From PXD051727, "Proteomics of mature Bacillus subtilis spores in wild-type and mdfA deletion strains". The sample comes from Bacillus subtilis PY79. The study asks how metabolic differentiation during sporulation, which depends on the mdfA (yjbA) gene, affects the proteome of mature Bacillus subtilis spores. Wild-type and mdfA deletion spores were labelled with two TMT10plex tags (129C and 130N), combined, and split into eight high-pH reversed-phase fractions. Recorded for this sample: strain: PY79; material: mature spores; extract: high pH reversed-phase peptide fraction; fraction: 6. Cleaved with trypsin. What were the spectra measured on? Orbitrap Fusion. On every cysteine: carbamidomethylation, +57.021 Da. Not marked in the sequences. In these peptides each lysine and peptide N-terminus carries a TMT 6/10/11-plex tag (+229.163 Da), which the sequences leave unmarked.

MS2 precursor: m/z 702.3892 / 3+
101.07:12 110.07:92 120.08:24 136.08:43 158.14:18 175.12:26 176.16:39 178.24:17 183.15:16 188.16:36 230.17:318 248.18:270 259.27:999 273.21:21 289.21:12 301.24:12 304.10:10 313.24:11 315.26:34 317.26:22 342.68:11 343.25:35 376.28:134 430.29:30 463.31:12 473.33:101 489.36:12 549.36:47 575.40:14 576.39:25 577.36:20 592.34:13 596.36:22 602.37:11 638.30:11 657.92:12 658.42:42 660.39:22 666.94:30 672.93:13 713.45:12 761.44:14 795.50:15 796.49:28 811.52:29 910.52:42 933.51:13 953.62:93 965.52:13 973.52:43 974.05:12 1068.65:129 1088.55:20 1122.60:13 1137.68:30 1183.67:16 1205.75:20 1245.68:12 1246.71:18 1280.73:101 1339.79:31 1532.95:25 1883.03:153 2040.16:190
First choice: LSFM[Oxidation]TPN[Deamidated]DKGYK - 99%
Modifications: oxidation on M4 and deamidation on N7
Formula: C87[13C]12H156N17[15N]3O27S
Calculated monoisotopic mass: 2104.1483 Da
Precursor mass error: -1.2 ppm
Share of listed intensity explained: 31%
Bonds covered: 9 of 11
Stretches of unproven order: M4-T5, G10-Y11
Marked peaks:
mz,ion
230.17,cleaved tag
376.28,y1+
1068.65,y5+
1280.73,y7+
953.62,y4+
549.36,a3+
973.52,b7-CH4SO+
136.08,imm Y
343.25,b1+
315.26,a1+
430.29,b2+
120.08,imm F
596.36,y3+
660.39,b4-CH4SO+
1088.55,b8-CH4SO+
577.36,b3+
1183.67,y6+
761.44,b5-CH4SO+
592.34,y6++